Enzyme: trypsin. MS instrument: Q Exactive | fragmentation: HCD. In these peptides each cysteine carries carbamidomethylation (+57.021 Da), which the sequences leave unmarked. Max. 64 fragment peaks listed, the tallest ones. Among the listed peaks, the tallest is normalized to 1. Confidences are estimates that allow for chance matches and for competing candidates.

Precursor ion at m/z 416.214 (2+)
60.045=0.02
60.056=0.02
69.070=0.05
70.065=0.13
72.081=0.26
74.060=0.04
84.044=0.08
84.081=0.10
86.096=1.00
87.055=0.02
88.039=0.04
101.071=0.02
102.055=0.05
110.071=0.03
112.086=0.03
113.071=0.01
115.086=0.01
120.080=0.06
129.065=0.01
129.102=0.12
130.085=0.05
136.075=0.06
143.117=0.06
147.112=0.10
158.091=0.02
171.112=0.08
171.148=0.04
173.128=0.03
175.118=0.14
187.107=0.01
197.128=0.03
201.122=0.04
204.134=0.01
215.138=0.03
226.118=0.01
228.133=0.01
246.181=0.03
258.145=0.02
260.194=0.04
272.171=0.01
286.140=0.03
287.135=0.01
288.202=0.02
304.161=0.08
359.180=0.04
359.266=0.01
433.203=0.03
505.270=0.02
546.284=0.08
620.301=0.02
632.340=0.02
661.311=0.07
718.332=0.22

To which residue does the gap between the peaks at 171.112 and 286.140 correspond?
Between the peaks lies a gap of 115.028, matching aspartate (D), for which the residue mass is 115.027.

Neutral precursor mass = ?
Result 830.413 Da; calc: (m/z − 1.00728) × 2.

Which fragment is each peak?
175.118: y1
304.161: y2
433.203: y3
546.284: y4
661.311: y5
718.332: y6
171.112: b2
286.140: b3
158.091: y1-NH3
287.135: y2-NH3
143.117: a2
258.145: a3
84.044: imm(E-H2O)
86.096: imm(L/I)
88.039: imm(D)
102.055: imm(E)
112.086: imm(R-NH3)

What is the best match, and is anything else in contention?
IGDIEER, 99%

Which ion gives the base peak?
For m/z 86.096, the assignment is imm(L/I): the immonium ion of leucine or isoleucine.

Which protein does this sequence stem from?
Rabphilin-3A (Rph3a, P47708), residues 532 to 538.

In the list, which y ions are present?
y1, y2, y3, y4, y5 and y6.

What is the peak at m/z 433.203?
The identity of the m/z 433.203 peak is y3: the last 3 residues (EER), charge 1+.